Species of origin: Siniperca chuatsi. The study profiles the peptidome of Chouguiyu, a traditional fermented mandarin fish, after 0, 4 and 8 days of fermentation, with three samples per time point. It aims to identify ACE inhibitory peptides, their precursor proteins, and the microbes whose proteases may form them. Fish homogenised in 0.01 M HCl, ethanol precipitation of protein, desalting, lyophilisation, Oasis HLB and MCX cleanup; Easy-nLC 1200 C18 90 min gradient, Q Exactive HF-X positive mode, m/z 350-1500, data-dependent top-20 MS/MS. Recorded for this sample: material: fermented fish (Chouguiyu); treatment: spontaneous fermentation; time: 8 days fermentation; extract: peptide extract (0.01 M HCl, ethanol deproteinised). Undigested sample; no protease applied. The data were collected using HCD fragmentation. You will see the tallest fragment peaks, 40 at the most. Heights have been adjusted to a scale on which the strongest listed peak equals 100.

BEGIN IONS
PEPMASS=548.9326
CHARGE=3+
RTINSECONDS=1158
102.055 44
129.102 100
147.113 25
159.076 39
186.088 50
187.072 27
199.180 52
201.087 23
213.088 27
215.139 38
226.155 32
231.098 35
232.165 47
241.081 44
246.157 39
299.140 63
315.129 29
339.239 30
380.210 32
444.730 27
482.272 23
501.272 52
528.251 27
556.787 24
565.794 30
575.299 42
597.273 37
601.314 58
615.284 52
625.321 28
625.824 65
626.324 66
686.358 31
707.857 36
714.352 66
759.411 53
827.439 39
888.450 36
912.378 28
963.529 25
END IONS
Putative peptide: EEGQAELEGAQKEAR
Estimated confidence: high
Close rivals: none
Mods: none | Precursor mass error: +0.5 ppm | Intensity explained: 31% | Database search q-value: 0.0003 | Measured neutral mass: 1643.776 Da
Interpreted peaks:
601.314: y11²⁺
759.411: y7
501.272: y9²⁺
241.081: b2-H2O
102.055: a1
246.157: y2
888.450: y8
231.098: a2
380.210: y7²⁺
565.794: y10²⁺
315.129: EGQ internal
444.730: y8²⁺
556.787: y10-H2O²⁺